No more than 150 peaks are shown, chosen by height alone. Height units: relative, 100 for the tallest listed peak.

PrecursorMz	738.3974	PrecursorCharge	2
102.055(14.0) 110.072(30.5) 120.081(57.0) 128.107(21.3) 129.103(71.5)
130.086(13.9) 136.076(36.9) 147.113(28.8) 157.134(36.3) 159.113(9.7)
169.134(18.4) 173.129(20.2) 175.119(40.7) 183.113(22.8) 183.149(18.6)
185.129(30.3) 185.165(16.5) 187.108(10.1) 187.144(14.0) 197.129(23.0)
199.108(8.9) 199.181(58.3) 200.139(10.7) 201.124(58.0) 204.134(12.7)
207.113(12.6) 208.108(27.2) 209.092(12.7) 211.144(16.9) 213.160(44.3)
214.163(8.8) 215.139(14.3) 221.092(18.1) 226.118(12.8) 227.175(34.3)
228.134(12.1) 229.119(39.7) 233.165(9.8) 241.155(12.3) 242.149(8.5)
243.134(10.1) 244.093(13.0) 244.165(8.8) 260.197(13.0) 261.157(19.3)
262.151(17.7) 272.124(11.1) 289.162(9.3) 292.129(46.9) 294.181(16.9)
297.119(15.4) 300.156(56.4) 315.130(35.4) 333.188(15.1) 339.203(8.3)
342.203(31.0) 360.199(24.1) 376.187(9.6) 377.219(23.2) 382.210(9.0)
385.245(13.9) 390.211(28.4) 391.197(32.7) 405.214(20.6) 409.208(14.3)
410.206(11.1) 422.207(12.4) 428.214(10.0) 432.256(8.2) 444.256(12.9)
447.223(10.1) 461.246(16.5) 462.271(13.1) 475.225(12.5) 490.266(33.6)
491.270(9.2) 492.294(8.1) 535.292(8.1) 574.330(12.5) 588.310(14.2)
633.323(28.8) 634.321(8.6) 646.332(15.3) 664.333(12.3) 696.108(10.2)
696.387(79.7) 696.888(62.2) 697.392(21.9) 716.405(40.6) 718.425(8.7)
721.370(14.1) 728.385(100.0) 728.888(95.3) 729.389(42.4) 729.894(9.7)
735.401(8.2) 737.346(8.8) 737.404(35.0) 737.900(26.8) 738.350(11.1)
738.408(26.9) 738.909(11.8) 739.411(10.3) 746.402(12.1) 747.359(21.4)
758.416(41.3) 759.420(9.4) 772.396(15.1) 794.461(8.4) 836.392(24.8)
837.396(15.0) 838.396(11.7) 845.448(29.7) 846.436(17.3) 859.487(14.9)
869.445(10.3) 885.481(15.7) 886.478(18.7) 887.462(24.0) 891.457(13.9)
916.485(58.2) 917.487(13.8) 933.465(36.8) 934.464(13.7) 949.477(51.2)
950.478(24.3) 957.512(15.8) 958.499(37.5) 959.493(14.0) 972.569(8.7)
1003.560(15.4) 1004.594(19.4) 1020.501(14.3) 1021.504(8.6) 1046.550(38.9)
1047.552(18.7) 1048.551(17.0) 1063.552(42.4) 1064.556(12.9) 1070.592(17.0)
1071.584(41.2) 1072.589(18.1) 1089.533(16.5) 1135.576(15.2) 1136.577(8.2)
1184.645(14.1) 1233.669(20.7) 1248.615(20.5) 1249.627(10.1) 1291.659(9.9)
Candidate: ALDLFAEGQVVASR [secure]
Monoisotopic mass: 1474.7780 Da
Precursor error: +1.5 ppm
Share of listed intensity explained: 15%
Source protein: LP07472p (SKI3, Q6NNB2)
Location: 270-283
Organism: Drosophila melanogaster
Observed mass: 1474.780 Da
Order not shown by the fragments: A1-L2, G8-V10
Assignments:
imm(E)	102.055
imm(F)	120.081
a2	157.134
y1	175.119
b2	185.129
y2	262.151
b3	300.156
y3	333.188
y4	432.256
y12^2	646.332
y7	716.405
y8	845.448
y9	916.485
y9+i	917.487
y10	1063.552
y10+i	1064.556
y12	1291.659

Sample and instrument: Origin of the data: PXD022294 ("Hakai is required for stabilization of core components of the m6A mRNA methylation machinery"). Source species: Drosophila melanogaster. Cleavage enzyme: trypsin. The mass spectrometer used was Q Exactive Plus, with HCD as the fragmentation method.